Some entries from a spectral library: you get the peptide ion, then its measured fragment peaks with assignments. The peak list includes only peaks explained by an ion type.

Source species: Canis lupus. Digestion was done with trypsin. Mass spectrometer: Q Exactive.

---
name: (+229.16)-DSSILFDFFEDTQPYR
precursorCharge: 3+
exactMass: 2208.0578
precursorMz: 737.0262
peaks:
- peak_mz: 101.071
  RelativeIntensity: 2
  ann: "imm Q"
- peak_mz: 102.055
  RelativeIntensity: 3
  ann: "imm E"
- peak_mz: 112.087
  RelativeIntensity: 1
  ann: "imm R-NH3"
- peak_mz: 120.081
  RelativeIntensity: 100
  ann: "imm F"
- peak_mz: 136.076
  RelativeIntensity: 8
  ann: "imm Y"
- peak_mz: 158.093
  RelativeIntensity: 1
  ann: "y1-NH3+"
- peak_mz: 175.119
  RelativeIntensity: 9
  ann: "y1+"
- peak_mz: 230.115
  RelativeIntensity: 1
  ann: "int(TQ)"
- peak_mz: 230.170
  RelativeIntensity: 10
  ann: "intact tag"
- peak_mz: 233.129
  RelativeIntensity: 3
  ann: "int(PY-CO)"
- peak_mz: 233.164
  RelativeIntensity: 2
  ann: "int(LF-CO)"
- peak_mz: 235.108
  RelativeIntensity: 5
  ann: "int(FD-CO)"
- peak_mz: 249.122
  RelativeIntensity: 3
  ann: "int(FE-CO)"
- peak_mz: 261.124
  RelativeIntensity: 2
  ann: "int(PY)"
- peak_mz: 261.161
  RelativeIntensity: 1
  ann: "int(LF)"
- peak_mz: 263.102
  RelativeIntensity: 8
  ann: "int(FD)"
- peak_mz: 267.149
  RelativeIntensity: 3
  ann: "int(FF-CO)"
- peak_mz: 277.118
  RelativeIntensity: 3
  ann: "int(FE)"
- peak_mz: 295.144
  RelativeIntensity: 1
  ann: "int(FF)"
- peak_mz: 321.156
  RelativeIntensity: 2
  ann: "y2-NH3+"
- peak_mz: 345.198
  RelativeIntensity: 2
  ann: "b1+"
- peak_mz: 376.187
  RelativeIntensity: 3
  ann: "int(LFD)"
- peak_mz: 392.145
  RelativeIntensity: 2
  ann: "int(FED)"
- peak_mz: 418.207
  RelativeIntensity: 7
  ann: "y3-NH3+"
- peak_mz: 432.228
  RelativeIntensity: 2
  ann: "b2+"
- peak_mz: 435.235
  RelativeIntensity: 15
  ann: "y3+"
- peak_mz: 491.267
  RelativeIntensity: 2
  ann: "a3+"
- peak_mz: 501.250
  RelativeIntensity: 2
  ann: "b3-H2O+"
- peak_mz: 519.260
  RelativeIntensity: 14
  ann: "b3+"
- peak_mz: 545.284
  RelativeIntensity: 1
  ann: "y4-H2O+"
- peak_mz: 546.271
  RelativeIntensity: 1
  ann: "y4-NH3+"
- peak_mz: 563.296
  RelativeIntensity: 2
  ann: "y4+"
- peak_mz: 604.350
  RelativeIntensity: 6
  ann: "a4+"
- peak_mz: 614.333
  RelativeIntensity: 2
  ann: "b4-H2O+"
- peak_mz: 632.345
  RelativeIntensity: 28
  ann: "b4+"
- peak_mz: 664.341
  RelativeIntensity: 13
  ann: "y5+"
- peak_mz: 717.439
  RelativeIntensity: 3
  ann: "a5+"
- peak_mz: 745.430
  RelativeIntensity: 20
  ann: "b5+"
- peak_mz: 779.368
  RelativeIntensity: 9
  ann: "y6+"
- peak_mz: 890.394
  RelativeIntensity: 2
  ann: "y7-H2O+"
- peak_mz: 892.503
  RelativeIntensity: 3
  ann: "b6+"
- peak_mz: 908.411
  RelativeIntensity: 10
  ann: "y7+"
- peak_mz: 1007.524
  RelativeIntensity: 18
  ann: "b7+"
- peak_mz: 1055.479
  RelativeIntensity: 7
  ann: "y8+"
- peak_mz: 1154.593
  RelativeIntensity: 3
  ann: "b8+"
- peak_mz: 1202.554
  RelativeIntensity: 3
  ann: "y9+"
Probability correct: 99%

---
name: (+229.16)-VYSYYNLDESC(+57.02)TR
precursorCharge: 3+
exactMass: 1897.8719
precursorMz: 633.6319
peaks:
- peak_mz: 102.055
  RelativeIntensity: 5
  ann: "imm E"
- peak_mz: 112.087
  RelativeIntensity: 1
  ann: "imm R-NH3"
- peak_mz: 133.043
  RelativeIntensity: 5
  ann: "imm C(cam)"
- peak_mz: 136.076
  RelativeIntensity: 100
  ann: "imm Y"
- peak_mz: 158.093
  RelativeIntensity: 3
  ann: "y1-NH3+"
- peak_mz: 175.119
  RelativeIntensity: 10
  ann: "y1+"
- peak_mz: 200.139
  RelativeIntensity: 4
  ann: "int(NL-CO)"
- peak_mz: 217.082
  RelativeIntensity: 2
  ann: "int(ES)"
- peak_mz: 228.134
  RelativeIntensity: 2
  ann: "int(NL)"
- peak_mz: 229.118
  RelativeIntensity: 1
  ann: "int(LD)"
- peak_mz: 230.171
  RelativeIntensity: 18
  ann: "intact tag"
- peak_mz: 234.092
  RelativeIntensity: 1
  ann: "int(C(+57.02)T-CO)"
- peak_mz: 245.077
  RelativeIntensity: 2
  ann: "int(DE)"
- peak_mz: 248.071
  RelativeIntensity: 1
  ann: "int(SC(+57.02))"
- peak_mz: 259.139
  RelativeIntensity: 3
  ann: "y2-NH3+"
- peak_mz: 262.086
  RelativeIntensity: 3
  ann: "int(C(+57.02)T)"
- peak_mz: 276.166
  RelativeIntensity: 3
  ann: "y2+"
- peak_mz: 278.114
  RelativeIntensity: 5
  ann: "int(YN)"
- peak_mz: 301.244
  RelativeIntensity: 5
  ann: "a1+"
- peak_mz: 329.239
  RelativeIntensity: 10
  ann: "b1+"
- peak_mz: 419.173
  RelativeIntensity: 2
  ann: "y3-NH3+"
- peak_mz: 436.198
  RelativeIntensity: 3
  ann: "y3+"
- peak_mz: 492.304
  RelativeIntensity: 9
  ann: "b2+"
- peak_mz: 506.201
  RelativeIntensity: 1
  ann: "y4-NH3+"
- peak_mz: 523.230
  RelativeIntensity: 12
  ann: "y4+"
- peak_mz: 551.342
  RelativeIntensity: 3
  ann: "a3+"
- peak_mz: 561.325
  RelativeIntensity: 8
  ann: "b3-H2O+"
- peak_mz: 579.335
  RelativeIntensity: 25
  ann: "b3+"
- peak_mz: 652.272
  RelativeIntensity: 17
  ann: "y5+"
- peak_mz: 714.403
  RelativeIntensity: 9
  ann: "a4+"
- peak_mz: 724.388
  RelativeIntensity: 7
  ann: "b4-H2O+"
- peak_mz: 742.398
  RelativeIntensity: 24
  ann: "b4+"
- peak_mz: 749.286
  RelativeIntensity: 2
  ann: "y6-H2O+"
- peak_mz: 750.275
  RelativeIntensity: 1
  ann: "y6-NH3+"
- peak_mz: 767.299
  RelativeIntensity: 22
  ann: "y6+"
- peak_mz: 877.464
  RelativeIntensity: 2
  ann: "a5+"
- peak_mz: 880.385
  RelativeIntensity: 6
  ann: "y7+"
- peak_mz: 905.462
  RelativeIntensity: 8
  ann: "b5+"
- peak_mz: 994.425
  RelativeIntensity: 5
  ann: "y8+"
- peak_mz: 1019.506
  RelativeIntensity: 7
  ann: "b6+"
Probability correct: 99%

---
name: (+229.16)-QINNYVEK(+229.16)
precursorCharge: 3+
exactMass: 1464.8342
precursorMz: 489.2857
peaks:
- peak_mz: 102.055
  RelativeIntensity: 3
  ann: "imm E"
- peak_mz: 136.076
  RelativeIntensity: 100
  ann: "imm Y"
- peak_mz: 229.093
  RelativeIntensity: 2
  ann: "int(NN)"
- peak_mz: 230.170
  RelativeIntensity: 54
  ann: "intact tag"
- peak_mz: 244.158
  RelativeIntensity: 3
  ann: "y2-H2O++"
- peak_mz: 330.234
  RelativeIntensity: 5
  ann: "a1+"
- peak_mz: 358.229
  RelativeIntensity: 32
  ann: "b1+"
- peak_mz: 376.276
  RelativeIntensity: 40
  ann: "y1+"
- peak_mz: 443.317
  RelativeIntensity: 3
  ann: "a2+"
- peak_mz: 454.285
  RelativeIntensity: 2
  ann: "b2-NH3+"
- peak_mz: 471.312
  RelativeIntensity: 17
  ann: "b2+"
- peak_mz: 487.308
  RelativeIntensity: 9
  ann: "y2-H2O+"
- peak_mz: 505.318
  RelativeIntensity: 61
  ann: "y2+"
- peak_mz: 585.356
  RelativeIntensity: 22
  ann: "b3+"
- peak_mz: 604.387
  RelativeIntensity: 27
  ann: "y3+"
- peak_mz: 682.371
  RelativeIntensity: 5
  ann: "b4-NH3+"
- peak_mz: 699.399
  RelativeIntensity: 43
  ann: "b4+"
- peak_mz: 767.450
  RelativeIntensity: 2
  ann: "y4+"
- peak_mz: 834.468
  RelativeIntensity: 4
  ann: "a5+"
- peak_mz: 845.435
  RelativeIntensity: 2
  ann: "b5-NH3+"
- peak_mz: 862.460
  RelativeIntensity: 6
  ann: "b5+"
Probability correct: 99%